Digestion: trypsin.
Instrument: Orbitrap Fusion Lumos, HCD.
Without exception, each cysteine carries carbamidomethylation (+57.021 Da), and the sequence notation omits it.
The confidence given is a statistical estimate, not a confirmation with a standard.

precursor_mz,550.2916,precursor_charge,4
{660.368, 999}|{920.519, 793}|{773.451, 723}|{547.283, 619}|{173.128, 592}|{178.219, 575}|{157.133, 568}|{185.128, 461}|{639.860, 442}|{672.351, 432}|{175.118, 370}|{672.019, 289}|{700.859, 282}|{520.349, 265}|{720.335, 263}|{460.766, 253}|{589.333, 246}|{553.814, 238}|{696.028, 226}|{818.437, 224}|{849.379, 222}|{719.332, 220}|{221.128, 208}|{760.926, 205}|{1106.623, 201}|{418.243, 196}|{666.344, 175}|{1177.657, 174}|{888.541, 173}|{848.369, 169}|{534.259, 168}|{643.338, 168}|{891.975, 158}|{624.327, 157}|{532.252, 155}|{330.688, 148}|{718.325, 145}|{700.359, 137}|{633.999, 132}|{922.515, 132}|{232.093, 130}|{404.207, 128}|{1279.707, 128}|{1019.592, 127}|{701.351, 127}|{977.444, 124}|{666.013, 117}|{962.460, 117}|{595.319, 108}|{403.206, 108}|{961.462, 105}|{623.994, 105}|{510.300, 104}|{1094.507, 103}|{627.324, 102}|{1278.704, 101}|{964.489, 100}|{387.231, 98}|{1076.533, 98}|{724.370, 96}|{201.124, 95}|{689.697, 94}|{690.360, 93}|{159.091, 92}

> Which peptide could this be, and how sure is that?
LASGSFDK[GG]TASVFLLEKDR - near certain, 99%

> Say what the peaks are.
660.368 is y5+, 920.519 is y7+, 773.451 is y6+, 547.283 is y4+, 157.133 is a2+, 185.128 is b2+, 639.860 is y11++, 672.351 is y17+++ iso1, 175.118 is y1+, 672.019 is y17+++, 460.766 is y7++, 589.333 is y10++, 553.814 is y9++, 818.437 is y13++, 760.926 is y12++, 1106.623 is y9+, 418.243 is y3+, 1177.657 is y10+, 643.338 is y5-NH3+, 891.975 is y14++, 624.327 is y15+++ iso1, 330.688 is y5++, 232.093 is internal-SGS, 1279.707 is y11+ iso1, 1019.592 is y8+, 623.994 is y15+++, 510.300 is y8++, 1278.704 is y11+, 387.231 is y6++

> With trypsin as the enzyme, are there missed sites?
1 altogether: after K17.

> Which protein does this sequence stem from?
THO complex subunit 3 (THOC3, Q96J01), residues 70 to 88.

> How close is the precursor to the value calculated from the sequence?
Compared with the calculated m/z (550.2918), the error amounts to -0.3 ppm.